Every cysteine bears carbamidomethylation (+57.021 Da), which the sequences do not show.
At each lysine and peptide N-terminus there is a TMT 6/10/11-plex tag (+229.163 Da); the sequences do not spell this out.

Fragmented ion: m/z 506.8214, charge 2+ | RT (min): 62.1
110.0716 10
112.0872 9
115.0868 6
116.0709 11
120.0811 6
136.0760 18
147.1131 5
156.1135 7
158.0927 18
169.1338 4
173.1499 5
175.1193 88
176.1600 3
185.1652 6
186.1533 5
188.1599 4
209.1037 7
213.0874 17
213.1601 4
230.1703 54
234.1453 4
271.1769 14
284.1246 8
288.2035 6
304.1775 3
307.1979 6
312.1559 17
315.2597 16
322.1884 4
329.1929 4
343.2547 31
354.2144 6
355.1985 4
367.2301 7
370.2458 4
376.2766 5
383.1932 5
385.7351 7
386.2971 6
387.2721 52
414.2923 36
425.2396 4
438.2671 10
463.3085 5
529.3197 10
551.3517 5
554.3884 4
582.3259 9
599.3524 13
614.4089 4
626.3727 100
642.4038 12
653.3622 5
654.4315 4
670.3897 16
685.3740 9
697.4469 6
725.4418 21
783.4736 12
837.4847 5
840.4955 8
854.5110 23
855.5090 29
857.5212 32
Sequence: IAPDVLR (0.70); LAPDVLR (0.30)
Observed mass: 1011.628 Da
Matched peaks, taking the likeliest candidate: 175.1193 y1 | 288.2035 y2 | 387.2721 y3 | 599.3524 y5 | 670.3897 y6 | 343.2547 b1 | 414.2923 b2 | 626.3727 b4 | 725.4418 b5 | 158.0927 y1-NH3 | 271.1769 y2-NH3 | 370.2458 y3-NH3 | 582.3259 y5-NH3 | 653.3622 y6-NH3 | 315.2597 a1 | 386.2971 a2 | 697.4469 a5 | 185.1652 internal VL-CO | 213.0874 internal PD | 213.1601 internal VL | 284.1246 internal APD | 312.1559 internal PDV | 383.1932 internal APDV | 425.2396 internal PDVL | 112.0872 imm. R-NH3 | 230.1703 tag ion

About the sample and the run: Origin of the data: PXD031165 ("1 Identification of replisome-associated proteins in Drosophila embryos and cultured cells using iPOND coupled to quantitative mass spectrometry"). The material is from Drosophila melanogaster. Enzyme used for proteolysis: trypsin. The spectra were recorded with HCD fragmentation.